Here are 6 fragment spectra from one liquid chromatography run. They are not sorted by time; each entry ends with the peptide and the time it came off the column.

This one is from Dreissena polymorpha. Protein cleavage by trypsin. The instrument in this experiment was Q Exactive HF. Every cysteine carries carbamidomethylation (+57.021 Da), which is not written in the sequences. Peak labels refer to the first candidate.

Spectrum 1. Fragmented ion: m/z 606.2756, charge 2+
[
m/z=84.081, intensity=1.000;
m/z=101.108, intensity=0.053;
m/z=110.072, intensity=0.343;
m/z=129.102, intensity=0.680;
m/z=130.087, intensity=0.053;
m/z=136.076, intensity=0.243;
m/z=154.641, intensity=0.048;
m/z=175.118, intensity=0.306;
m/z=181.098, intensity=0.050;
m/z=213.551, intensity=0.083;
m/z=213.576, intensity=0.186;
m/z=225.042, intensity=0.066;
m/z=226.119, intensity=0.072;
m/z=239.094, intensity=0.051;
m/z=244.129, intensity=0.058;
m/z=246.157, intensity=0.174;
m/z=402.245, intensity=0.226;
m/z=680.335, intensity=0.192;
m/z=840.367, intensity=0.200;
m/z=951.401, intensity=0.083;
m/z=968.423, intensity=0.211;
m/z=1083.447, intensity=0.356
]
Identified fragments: 84.081 immonium K-NH3, 1083.447 y8+, 175.118 y1+, 136.076 immonium Y, 402.245 y3+, 968.423 y7+, 840.367 y6+, 680.335 y5+, 951.401 y7-NH3+, 226.119 b2-H2O+, 244.129 b2+, 101.108 a1+
Call: KDQCYDNIR - very high
tR = 18.8 min

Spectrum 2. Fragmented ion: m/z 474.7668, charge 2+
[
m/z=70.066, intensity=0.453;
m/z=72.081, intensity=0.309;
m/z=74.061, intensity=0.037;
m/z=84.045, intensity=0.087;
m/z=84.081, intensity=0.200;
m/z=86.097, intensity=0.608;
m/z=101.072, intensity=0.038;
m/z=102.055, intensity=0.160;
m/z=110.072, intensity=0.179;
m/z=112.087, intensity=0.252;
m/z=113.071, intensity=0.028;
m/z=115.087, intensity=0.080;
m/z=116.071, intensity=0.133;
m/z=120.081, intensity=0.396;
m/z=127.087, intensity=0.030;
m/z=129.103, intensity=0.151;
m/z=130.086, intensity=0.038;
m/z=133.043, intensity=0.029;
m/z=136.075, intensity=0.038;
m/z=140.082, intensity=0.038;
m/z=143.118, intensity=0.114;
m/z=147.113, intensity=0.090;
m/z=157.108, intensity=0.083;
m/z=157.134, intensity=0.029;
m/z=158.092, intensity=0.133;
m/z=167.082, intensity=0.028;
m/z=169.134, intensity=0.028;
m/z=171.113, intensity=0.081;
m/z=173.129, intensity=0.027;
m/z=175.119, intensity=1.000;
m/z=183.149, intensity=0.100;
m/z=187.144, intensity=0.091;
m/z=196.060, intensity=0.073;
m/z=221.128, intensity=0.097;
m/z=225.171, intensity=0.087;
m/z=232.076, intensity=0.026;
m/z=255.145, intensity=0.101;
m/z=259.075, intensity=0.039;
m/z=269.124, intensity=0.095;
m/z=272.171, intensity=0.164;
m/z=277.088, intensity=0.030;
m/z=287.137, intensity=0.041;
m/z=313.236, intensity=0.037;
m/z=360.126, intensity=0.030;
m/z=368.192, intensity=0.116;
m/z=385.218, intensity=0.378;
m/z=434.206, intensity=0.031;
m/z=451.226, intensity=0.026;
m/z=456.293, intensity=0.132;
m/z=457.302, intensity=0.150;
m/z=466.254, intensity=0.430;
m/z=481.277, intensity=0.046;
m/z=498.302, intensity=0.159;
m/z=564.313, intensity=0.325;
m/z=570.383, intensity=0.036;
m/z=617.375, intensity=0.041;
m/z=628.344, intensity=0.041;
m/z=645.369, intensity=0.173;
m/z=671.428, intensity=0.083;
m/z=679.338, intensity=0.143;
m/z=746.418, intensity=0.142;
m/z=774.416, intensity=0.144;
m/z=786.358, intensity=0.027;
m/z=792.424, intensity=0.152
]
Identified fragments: 175.119 y1+, 86.097 immonium L/I, 466.254 parent-NH3++, 120.081 immonium F, 385.218 b3+, 564.313 y4+, 112.087 immonium R-NH3, 645.369 b5+, 102.055 immonium E, 498.302 b4+, 792.424 y6+, 774.416 b6+, 679.338 y5+, 746.418 a6+, 158.092 y1-NH3+, 368.192 b3-NH3+, 84.045 immonium E-H2O, 157.108 y1-H2O+, 481.277 b4-NH3+, 617.375 a5+, 628.344 b5-NH3+, 287.137 y2-NH3+, 434.206 y3-NH3+, 451.226 y3+
Call: RIDIFER - very high
tR = 42.1 min

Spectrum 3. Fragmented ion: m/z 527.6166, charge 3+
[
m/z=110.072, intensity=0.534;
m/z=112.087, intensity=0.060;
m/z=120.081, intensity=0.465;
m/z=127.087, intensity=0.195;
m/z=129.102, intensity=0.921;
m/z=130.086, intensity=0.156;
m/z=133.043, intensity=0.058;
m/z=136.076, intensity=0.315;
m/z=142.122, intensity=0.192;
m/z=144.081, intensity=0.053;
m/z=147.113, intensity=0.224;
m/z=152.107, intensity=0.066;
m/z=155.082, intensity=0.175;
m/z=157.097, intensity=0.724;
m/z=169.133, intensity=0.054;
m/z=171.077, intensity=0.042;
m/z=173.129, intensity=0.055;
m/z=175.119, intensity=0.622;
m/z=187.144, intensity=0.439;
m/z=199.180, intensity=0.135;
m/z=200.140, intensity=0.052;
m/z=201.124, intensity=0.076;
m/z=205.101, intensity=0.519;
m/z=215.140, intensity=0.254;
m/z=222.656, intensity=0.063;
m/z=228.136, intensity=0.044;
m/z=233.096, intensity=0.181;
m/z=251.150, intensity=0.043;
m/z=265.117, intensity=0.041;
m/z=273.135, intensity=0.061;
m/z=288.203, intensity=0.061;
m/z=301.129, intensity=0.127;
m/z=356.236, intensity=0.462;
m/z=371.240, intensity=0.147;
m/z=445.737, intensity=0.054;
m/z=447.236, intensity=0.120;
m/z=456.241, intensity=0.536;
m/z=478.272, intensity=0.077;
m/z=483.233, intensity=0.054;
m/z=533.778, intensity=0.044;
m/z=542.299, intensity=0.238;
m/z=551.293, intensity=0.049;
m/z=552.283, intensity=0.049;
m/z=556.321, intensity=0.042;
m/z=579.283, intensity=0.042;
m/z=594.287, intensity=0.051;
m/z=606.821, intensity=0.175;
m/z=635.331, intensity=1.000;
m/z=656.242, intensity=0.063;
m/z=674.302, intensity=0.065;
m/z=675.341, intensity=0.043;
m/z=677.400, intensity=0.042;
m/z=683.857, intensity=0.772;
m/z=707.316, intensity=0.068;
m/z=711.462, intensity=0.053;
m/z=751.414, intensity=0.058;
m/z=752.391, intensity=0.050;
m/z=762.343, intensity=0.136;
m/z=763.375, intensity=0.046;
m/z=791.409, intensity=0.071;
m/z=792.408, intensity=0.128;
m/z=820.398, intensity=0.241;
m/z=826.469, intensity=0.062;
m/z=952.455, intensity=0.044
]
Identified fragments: 635.331 y11++, 683.857 y12++, 175.119 y1+, 456.241 y12+++, 356.236 y6++, 187.144 a2+, 215.140 b2+, 542.299 y9++, 606.821 y10++, 371.240 y3+, 478.272 y8++, 112.087 immonium R-NH3, 711.462 y6+, 675.341 y12-NH3++
Call: LTPGEQEDLARPVR - very high
tR = 35.0 min

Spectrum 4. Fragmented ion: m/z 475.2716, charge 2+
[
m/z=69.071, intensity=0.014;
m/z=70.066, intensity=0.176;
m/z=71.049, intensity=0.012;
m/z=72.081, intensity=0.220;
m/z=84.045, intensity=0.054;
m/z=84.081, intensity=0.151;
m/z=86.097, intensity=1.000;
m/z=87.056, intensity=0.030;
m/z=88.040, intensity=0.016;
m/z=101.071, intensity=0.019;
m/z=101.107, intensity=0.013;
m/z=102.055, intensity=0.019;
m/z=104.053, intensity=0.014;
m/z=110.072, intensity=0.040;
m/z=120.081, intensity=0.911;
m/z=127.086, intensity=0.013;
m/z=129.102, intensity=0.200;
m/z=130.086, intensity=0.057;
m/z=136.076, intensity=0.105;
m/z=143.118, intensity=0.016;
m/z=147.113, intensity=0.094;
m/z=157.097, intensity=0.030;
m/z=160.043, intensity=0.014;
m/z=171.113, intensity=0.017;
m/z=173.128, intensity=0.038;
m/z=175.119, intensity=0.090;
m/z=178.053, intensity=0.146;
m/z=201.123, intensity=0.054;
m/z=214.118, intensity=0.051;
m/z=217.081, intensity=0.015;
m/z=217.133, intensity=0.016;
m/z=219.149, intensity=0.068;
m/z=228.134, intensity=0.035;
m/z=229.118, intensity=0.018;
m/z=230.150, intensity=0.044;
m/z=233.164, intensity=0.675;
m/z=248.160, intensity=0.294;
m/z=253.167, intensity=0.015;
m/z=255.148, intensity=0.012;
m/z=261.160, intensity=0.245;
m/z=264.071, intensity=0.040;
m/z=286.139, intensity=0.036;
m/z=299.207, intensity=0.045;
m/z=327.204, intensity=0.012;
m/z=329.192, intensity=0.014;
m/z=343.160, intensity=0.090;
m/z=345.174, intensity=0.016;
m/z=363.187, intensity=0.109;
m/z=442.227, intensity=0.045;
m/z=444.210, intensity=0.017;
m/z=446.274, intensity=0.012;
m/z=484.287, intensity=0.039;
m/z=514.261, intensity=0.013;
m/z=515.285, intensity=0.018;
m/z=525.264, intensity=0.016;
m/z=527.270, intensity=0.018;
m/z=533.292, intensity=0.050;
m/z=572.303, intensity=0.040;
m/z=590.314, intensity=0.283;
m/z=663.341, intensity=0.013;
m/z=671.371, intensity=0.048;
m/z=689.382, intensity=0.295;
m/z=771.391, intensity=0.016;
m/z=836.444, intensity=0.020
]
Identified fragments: 86.097 immonium L/I, 120.081 immonium F, 233.164 a2+, 689.382 y7+, 248.160 y2+, 590.314 y6+, 261.160 b2+, 72.081 immonium V, 129.102 y1-H2O+, 84.081 immonium K-NH3, 363.187 y3+, 147.113 y1+, 343.160 internal GGLD, 130.086 y1-NH3+, 201.123 internal LD-CO, 214.118 internal VGG, 533.292 y5+, 671.371 y7-H2O+, 230.150 y2-H2O+, 572.303 y6-H2O+, 286.139 internal GLD, 228.134 internal GGL, 157.097 internal VG, 836.444 y8+, 229.118 internal LD, 515.285 y5-H2O+, 171.113 internal GL, 88.040 immonium D, 345.174 y3-H2O+, 143.118 internal GL-CO, 217.081 internal DT, 101.107 immonium K, 327.204 internal VGGL
Call: LFVGGLDTK - very high
tR = 52.9 min

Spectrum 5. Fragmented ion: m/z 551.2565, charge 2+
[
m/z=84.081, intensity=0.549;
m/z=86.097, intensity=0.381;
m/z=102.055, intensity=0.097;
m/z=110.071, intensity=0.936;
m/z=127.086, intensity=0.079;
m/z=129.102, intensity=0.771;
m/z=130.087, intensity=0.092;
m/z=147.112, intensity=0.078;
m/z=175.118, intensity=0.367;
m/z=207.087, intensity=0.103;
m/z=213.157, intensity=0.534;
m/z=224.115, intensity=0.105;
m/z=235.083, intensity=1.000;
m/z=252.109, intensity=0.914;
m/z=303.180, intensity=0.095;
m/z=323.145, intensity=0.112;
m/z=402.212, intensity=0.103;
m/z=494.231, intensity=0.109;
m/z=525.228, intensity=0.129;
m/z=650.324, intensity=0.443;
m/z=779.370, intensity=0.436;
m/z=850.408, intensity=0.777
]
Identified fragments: 235.083 b2-NH3+, 110.071 immonium H, 252.109 b2+, 850.408 y8+, 650.324 y6+, 779.370 y7+, 175.118 y1+, 323.145 b3+, 494.231 y9++, 224.115 a2+, 402.212 y3-NH3+, 102.055 immonium E
Call: NHAEGSSPFR - very high
tR = 16.9 min

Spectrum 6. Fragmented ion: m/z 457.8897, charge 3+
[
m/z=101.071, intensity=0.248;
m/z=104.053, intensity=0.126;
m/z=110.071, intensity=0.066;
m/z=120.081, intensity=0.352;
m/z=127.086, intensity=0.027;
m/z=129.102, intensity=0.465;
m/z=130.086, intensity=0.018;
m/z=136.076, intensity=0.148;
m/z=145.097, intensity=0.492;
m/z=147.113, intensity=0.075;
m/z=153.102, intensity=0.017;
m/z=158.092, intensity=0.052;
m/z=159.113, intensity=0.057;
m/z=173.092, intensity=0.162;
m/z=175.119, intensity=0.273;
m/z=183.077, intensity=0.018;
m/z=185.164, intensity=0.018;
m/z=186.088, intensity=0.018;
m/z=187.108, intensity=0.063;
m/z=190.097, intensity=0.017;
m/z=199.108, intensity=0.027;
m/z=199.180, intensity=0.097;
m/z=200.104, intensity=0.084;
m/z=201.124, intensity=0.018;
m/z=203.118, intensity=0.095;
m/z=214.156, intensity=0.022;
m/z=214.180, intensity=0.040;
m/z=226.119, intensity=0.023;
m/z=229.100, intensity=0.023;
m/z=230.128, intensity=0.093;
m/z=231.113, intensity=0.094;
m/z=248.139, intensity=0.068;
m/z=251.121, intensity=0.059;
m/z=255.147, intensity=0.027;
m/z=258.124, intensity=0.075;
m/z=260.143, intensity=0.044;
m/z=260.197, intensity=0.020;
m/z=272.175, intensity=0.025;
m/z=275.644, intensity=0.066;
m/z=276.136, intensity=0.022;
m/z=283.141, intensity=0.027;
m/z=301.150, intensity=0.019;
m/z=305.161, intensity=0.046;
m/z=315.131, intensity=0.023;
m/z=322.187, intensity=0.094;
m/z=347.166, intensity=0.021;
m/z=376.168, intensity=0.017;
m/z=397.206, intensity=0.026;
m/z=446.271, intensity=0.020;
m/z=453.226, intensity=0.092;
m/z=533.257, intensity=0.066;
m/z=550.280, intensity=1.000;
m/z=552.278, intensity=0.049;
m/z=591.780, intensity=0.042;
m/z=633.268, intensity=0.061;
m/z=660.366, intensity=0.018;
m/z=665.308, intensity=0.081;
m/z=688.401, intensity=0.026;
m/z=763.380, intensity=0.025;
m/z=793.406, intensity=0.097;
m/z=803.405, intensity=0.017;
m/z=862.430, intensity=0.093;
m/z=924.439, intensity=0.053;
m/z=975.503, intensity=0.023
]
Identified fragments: 550.280 y4+, 145.097 a2+, 120.081 immonium F, 175.119 y1+, 101.071 immonium Q, 173.092 b2+, 104.053 immonium M, 793.406 y6+, 322.187 y2+, 453.226 y3+, 200.104 internal AQ, 665.308 y5+, 248.139 internal QF-CO, 275.644 y4++, 533.257 y4-NH3+, 924.439 y7+, 158.092 y1-NH3+, 305.161 y2-NH3+, 260.143 internal MK, 591.780 y9-NH3++, 283.141 b3-H2O+, 397.206 y6++, 229.100 internal PM, 276.136 internal QF, 301.150 b3+, 376.168 internal PMF
Call: TAQFMKDPMFR - very high
tR = 49.9 min